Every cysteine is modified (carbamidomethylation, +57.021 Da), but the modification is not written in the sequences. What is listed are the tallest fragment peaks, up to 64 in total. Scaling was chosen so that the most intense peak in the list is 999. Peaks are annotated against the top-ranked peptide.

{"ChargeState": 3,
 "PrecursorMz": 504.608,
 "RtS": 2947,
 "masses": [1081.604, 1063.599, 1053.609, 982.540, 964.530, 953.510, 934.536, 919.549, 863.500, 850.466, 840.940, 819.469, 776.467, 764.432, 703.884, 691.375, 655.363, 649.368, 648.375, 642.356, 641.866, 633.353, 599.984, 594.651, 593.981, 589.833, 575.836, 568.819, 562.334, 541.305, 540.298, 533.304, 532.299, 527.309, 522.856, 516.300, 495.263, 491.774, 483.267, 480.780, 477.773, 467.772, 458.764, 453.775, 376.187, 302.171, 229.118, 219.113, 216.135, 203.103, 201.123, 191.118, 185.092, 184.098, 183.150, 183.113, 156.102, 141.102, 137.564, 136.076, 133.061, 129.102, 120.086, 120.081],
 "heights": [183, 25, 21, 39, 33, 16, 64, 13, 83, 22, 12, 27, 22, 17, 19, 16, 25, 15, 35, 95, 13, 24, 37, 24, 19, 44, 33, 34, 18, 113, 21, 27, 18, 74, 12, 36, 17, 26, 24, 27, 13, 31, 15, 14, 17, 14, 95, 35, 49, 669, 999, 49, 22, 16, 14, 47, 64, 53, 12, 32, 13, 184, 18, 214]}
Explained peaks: Imm-F at 120.081 | Imm-Y at 136.076 | y2-H2O at 185.092 | internal FA-CO at 191.118 | a2 at 201.123 | y2 at 203.103 | internal SK at 216.135 | internal FA at 219.113 | b2 at 229.118 | y3 at 302.171 | b3 at 376.187 | y8-H2O++ at 480.780 | y9++ at 533.304 | y10++ at 568.819 | y11-H2O++ at 633.353 | y11++ at 642.356 | b11++ at 655.363 | b12++ at 703.884 | y7 at 850.466
Putative peptide: DIFASKKEKYVPS
Estimated probability: 0.99
Alternative assignments: n/a
Modified residues: none | Elemental formula: C70H110N16O21 | Theoretical neutral mass: 1510.8031 Da | Neutral mass: 1510.802 Da | Termini: one end was not made by the enzyme

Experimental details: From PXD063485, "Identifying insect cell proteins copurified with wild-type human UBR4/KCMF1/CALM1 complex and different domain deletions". The sample was obtained from Trichoplusia ni. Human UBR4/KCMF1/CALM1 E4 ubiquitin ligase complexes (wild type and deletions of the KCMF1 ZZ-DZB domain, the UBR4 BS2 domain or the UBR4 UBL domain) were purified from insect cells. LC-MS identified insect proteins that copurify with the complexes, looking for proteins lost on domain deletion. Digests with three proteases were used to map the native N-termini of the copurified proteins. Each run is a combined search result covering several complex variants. Conditions of this sample: strain: High Five cells; material: purified recombinant human UBR4/KCMF1/CALM1 complex with copurified insect proteins; extract: HisTrap affinity and size-exclusion purification. The proteins had been digested by Asp-N. Spectra were acquired by HCD fragmentation; the instrument was Orbitrap Exploris 480.